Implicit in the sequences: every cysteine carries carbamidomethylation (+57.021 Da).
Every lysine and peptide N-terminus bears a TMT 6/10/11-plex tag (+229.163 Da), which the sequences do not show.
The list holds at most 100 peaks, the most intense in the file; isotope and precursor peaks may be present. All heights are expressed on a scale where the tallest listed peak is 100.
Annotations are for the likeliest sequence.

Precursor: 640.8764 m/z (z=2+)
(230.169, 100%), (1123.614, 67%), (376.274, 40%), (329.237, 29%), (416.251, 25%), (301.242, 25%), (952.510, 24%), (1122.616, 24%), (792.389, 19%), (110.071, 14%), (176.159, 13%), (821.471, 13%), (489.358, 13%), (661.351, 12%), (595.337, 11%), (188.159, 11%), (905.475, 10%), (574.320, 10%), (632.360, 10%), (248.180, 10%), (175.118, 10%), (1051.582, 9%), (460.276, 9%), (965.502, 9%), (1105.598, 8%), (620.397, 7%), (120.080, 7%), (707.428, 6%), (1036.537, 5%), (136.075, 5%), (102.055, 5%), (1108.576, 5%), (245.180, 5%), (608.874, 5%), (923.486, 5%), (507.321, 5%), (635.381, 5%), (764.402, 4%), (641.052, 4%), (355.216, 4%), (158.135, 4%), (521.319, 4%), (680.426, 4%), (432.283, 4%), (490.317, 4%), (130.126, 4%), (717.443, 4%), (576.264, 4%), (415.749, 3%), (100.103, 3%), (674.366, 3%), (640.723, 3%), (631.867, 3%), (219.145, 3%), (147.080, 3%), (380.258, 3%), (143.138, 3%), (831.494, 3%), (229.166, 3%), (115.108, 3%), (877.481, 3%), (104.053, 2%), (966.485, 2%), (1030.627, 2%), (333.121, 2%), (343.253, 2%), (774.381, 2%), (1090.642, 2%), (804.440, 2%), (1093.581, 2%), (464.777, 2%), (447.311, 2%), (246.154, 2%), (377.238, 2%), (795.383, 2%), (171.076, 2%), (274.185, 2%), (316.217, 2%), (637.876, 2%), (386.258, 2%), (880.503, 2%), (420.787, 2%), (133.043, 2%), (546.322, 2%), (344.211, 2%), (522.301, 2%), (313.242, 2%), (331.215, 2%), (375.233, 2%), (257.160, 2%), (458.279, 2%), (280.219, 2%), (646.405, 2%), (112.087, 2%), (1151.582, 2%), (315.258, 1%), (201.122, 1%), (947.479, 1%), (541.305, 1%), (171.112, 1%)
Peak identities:
- 104.053: Imm-M
- 230.169: intact tag
- 301.242: a1
- 329.237: b1
- 333.121: internal-MNS
- 376.274: y1
- 432.283: a2
- 460.276: b2
- 489.358: y2
- 546.322: a3
- 574.320: b3
- 620.397: y3
- 631.867: prec-H2O++
- 632.360: prec-NH3++
- 661.351: b4
- 707.428: y4
- 774.381: b5-H2O
- 792.389: b5
- 804.440: y5-NH3
- 821.471: y5
- 877.481: a6
- 905.475: b6
- 952.510: y6
Top candidate: VMNSMIK [very strong]
Theoretical neutral mass: 1279.7398 Da
Bonds covered: 6 of 6
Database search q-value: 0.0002
Protein match: glutamate carboxypeptidase II (NEMVEDRAFT_v1g164727, A7S002)
Location: 579-585
Protein's organism: Nematostella vectensis
Observed mass: 1279.738 Da

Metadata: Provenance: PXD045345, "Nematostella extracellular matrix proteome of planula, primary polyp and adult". The sample derives from Nematostella vectensis. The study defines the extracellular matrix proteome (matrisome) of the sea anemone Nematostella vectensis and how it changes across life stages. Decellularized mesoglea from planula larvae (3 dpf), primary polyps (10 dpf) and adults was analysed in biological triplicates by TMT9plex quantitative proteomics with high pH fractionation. Sample conditions: material: decellularized mesoglea (extracellular matrix). The protease here was trypsin. The instrument in this experiment was Q Exactive.